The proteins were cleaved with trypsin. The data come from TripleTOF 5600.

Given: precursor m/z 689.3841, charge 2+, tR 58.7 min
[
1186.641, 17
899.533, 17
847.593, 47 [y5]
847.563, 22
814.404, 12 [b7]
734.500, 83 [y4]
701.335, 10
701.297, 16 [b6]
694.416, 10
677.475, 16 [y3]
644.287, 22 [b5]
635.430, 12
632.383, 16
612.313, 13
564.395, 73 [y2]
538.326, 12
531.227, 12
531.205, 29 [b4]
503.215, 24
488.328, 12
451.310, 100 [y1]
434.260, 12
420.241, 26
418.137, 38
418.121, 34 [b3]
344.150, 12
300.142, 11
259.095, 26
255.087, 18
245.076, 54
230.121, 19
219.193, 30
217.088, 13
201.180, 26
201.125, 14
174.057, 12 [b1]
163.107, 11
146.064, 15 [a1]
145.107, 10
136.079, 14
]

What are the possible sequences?
[+42.0106]-MEDILGLIK[+304.2054]
Certainty: confident